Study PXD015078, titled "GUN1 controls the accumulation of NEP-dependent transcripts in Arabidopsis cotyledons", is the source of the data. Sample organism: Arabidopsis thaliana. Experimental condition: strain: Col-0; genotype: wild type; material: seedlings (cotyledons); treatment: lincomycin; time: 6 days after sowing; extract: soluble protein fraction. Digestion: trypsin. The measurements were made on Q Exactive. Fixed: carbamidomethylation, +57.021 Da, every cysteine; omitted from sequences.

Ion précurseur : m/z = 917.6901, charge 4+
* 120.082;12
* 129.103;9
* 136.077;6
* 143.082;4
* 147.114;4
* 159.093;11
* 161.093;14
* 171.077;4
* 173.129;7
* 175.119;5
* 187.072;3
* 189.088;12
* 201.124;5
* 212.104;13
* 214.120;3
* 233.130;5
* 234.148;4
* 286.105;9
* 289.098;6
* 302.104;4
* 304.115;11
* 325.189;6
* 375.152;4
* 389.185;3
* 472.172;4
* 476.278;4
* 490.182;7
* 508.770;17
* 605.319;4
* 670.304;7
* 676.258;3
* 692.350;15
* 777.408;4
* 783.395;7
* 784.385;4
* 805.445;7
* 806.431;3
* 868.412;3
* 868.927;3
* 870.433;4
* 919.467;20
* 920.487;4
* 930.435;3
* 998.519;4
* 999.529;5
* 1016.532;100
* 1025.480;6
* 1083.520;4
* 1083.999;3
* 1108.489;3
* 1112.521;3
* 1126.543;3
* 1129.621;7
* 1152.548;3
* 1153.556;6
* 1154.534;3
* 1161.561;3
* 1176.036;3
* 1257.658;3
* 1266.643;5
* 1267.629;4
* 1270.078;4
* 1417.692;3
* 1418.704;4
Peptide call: TSDADWESSFFISHKPTSNICQIPNISEELSK (99%)
Modifications: only the fixed ones
Calculated monoisotopic mass: 3666.7148 Da
Precursor error: +4.5 ppm
Intensity explained: 76%
Bond coverage: 16 of 31
Measured neutral mass: 3666.731 Da
Residues whose order the peaks leave open: T1-S2, E7-I20, E29-L30
Fragment matches: {"Imm-F": 120.082, "y1-H2O": 129.103, "y1": 147.114, "Imm-W": 159.093, "a2": 161.093, "b2-H2O": 171.077, "internal-IS-CO": 173.129, "internal-DA": 187.072, "b2": 189.088, "internal-IS": 201.124, "internal-PN": 212.104, "y2": 234.148, "b3-H2O": 286.105, "internal-CQ": 289.098, "b3": 304.115, "internal-IPN": 325.189, "b4": 375.152, "b5-H2O": 472.172, "y4": 476.278, "b5": 490.182, "y9²⁺": 508.770, "y5": 605.319, "internal-PNISEE": 670.304, "b6": 676.258, "y6": 692.350, "y7": 805.445, "y8": 919.467, "y9-H2O": 998.519, "y9-H2O isotope": 999.529, "y9": 1016.532, "y10": 1129.621, "y11": 1257.658, "b22²⁺": 1270.078, "y12": 1417.692, "y12 isotope": 1418.704}